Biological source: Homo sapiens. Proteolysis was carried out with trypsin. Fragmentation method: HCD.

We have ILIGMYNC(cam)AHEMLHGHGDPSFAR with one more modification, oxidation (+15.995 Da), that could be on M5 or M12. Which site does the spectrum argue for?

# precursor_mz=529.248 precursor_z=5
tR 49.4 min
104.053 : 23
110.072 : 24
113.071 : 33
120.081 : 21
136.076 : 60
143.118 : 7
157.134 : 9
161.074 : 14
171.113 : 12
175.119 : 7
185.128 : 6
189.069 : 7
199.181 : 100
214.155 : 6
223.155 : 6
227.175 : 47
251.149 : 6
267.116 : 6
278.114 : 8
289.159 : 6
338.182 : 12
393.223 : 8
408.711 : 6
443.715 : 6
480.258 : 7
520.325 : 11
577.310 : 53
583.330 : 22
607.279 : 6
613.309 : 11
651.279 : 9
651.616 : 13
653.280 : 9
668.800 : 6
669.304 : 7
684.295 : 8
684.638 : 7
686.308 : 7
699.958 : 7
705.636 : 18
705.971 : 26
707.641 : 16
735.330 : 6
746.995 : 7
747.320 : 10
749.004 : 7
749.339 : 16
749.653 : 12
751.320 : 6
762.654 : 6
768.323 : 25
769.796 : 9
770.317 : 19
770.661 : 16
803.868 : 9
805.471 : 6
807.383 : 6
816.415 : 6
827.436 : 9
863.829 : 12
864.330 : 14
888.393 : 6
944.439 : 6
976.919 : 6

The assignment to M12 agrees with y18^3 at 705.636, y13^2 at 735.330 and y14^2 at 803.868, while the assignment to M5 does not. The location is M12: ILIGMYNC(cam)AHEM(ox)LHGHGDPSFAR.

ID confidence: 0.95
Peak identities: [(199.181, "a2"), (136.076, "imm(Y)"), (577.310, "y5"), (227.175, "b2"), (705.971, "y18^3 M+1"), (768.323, "y20^3"), (110.072, "imm(H)"), (104.053, "imm(M)"), (120.081, "imm(F)"), (705.636, "y18^3"), (161.074, "int. GM-CO"), (651.616, "y17^3 M+1"), (171.113, "int. IG"), (803.868, "y14^2"), (651.279, "y17^3"), (278.114, "int. YN"), (393.223, "y3"), (175.119, "y1"), (189.069, "int. GM"), (480.258, "y4"), (143.118, "int. IG-CO"), (223.155, "int. LH-CO"), (289.159, "y5^2"), (443.715, "y8^2"), (735.330, "y13^2"), (251.149, "int. LH")]